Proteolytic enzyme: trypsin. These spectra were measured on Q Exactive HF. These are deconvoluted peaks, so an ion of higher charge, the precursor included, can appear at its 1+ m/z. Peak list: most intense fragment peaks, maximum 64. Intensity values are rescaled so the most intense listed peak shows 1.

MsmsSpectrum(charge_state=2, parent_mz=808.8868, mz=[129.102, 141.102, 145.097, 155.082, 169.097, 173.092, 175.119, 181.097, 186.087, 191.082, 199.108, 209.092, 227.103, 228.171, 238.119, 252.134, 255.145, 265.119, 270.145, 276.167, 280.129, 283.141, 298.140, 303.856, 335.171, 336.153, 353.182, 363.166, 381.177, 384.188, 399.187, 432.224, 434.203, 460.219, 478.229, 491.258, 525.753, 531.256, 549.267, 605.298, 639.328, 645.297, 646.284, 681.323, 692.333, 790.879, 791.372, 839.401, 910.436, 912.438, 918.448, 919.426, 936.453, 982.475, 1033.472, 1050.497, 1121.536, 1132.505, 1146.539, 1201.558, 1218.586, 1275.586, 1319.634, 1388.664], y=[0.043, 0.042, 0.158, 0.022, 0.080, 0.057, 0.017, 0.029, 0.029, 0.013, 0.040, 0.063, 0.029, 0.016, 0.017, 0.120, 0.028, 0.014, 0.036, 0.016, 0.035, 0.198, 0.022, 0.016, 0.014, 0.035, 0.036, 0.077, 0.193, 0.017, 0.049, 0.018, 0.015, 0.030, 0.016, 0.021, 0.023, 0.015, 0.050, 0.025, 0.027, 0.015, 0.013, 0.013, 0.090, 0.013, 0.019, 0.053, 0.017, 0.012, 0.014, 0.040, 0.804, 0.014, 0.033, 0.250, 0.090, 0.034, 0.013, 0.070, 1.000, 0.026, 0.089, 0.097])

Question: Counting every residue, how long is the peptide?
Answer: It has 15 residues.

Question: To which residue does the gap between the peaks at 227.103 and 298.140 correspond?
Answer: For a gap of 71.037, the match is alanine (A), with residue mass 71.037.

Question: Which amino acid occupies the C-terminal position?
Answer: Arginine [R].

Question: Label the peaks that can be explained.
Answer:
- y1, 175.119
- y2, 276.167
- y4, 491.258
- y5, 605.298
- y6, 692.333
- y7, 839.401
- y8, 936.453
- y9, 1050.497
- y9 2+, 525.753
- y10, 1121.536
- y11, 1218.586
- y12, 1319.634
- b2, 227.103
- b3, 298.140
- b4, 399.187
- b7, 681.323
- y8-H2O, 918.448
- y8-NH3, 919.426
- y8-NH3 2+, 460.219
- y9-NH3, 1033.472
- y11-NH3, 1201.558
- b2-H2O, 209.092
- b3-H2O, 280.129
- b4-H2O, 381.177
- b5-H2O, 478.229
- b6-H2O, 549.267
- a2, 199.108
- a3, 270.145
- internal-PA-CO, 141.102
- internal-AT-CO, 145.097
- internal-AT-H2O, 155.082
- internal-PA, 169.097
- internal-AT, 173.092
- internal-AN, 186.087
- internal-PAN, 283.141
- internal-TPAN, 384.188

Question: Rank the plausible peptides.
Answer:
1) EPATPANPFSNTNTR (0.99)

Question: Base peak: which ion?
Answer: The peak at m/z 1218.586 comes from y11, that is, the last 11 residues (PANPFSNTNTR), charge 1+.

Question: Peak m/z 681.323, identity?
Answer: The ion b7 gives the peak at m/z 681.323; it corresponds to the first 7 residues (EPATPAN), charge 1+.

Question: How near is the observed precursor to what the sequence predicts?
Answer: The m/z should be 808.8868 in theory, so the error is 0.0 ppm.

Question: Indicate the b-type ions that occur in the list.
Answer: b2, b3, b4 and b7.